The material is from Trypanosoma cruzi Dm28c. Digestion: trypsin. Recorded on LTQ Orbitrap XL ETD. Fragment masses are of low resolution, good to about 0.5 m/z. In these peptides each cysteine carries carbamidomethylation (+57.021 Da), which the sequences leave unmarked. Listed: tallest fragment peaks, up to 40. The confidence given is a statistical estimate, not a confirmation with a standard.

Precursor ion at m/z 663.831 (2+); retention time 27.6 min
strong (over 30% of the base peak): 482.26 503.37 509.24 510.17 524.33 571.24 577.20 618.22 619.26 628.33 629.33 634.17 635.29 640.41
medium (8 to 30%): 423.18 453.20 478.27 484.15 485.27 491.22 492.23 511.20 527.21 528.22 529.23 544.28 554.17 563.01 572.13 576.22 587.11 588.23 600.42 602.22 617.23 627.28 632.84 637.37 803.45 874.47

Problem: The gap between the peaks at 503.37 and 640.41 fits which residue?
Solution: The peaks are 137.04 apart, matching histidine (H) with residue mass 137.06.

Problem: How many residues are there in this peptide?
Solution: 11 residues long.

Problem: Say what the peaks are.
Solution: {"b5": 524.33, "y4": 503.37, "y5": 640.41, "y6": 803.45, "b4": 453.20, "y7": 874.47}

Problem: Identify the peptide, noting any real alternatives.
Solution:
1. [Gln->pyro-Glu]-QQVNAYHQTVR: 99%

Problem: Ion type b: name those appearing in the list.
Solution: b4 and b5.

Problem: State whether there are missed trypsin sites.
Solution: No missed sites.

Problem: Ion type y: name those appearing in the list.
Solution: y4, y5, y6 and y7.

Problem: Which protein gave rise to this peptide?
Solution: Spliced leader RNA PSE-promoter transcription factor (TCDM_03997, V5DIX7), residues 560 to 570.